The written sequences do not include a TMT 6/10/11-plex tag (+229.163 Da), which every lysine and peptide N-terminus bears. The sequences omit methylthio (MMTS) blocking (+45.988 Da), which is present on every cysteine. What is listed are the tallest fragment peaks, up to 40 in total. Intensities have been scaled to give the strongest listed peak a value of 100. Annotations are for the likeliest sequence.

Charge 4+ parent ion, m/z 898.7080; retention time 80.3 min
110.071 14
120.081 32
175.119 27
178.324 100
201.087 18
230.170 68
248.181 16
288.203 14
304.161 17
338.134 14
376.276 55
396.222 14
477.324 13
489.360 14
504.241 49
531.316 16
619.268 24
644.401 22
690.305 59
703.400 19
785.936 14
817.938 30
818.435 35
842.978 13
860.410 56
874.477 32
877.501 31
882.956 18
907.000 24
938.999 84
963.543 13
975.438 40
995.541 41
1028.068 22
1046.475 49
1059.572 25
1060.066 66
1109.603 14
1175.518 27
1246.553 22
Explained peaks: y1 +R (175.119); y2 +E (304.161); y4 +AE (504.241); y5 +D (619.268); y6 +A (690.305); y8 +GL (860.410); y9 +D (975.438); y10 +A (1046.475); y11 +E (1175.518); y12 +A (1246.553); b3 +MVA (531.316); b4 +L (644.401); b8++ (703.400); b10++ +ND (817.938); b11++ +L (874.477); b12++ +Q(deam) (938.999); b13++ +L (995.541); b14++ +Q (1059.572); int. AE (201.087); cleaved tag (230.170); b10++ 13C (818.435); b14++ 13C (1060.066)
Leading candidate: MVALM(ox)QEKNDLQ(deam)LQVQAEADGLADAEER with an M+1 precursor, probability 0.75; else MVALM(ox)QEKN(deam)DLQLQVQAEADGLADAEER with an M+1 precursor, probability 0.15

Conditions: The sample was taken from Mus musculus. Recorded for this sample: strain: C57BL/6J; material: quadriceps muscle; extract: TiO2 phosphopeptide enrichment (acetyl-lysine flow-through); sex: male; mixed groups: young, aged, aged + Corylin, pooled reference. Peptides were generated by digestion with trypsin. Mass spectrometer used: Orbitrap Fusion Lumos.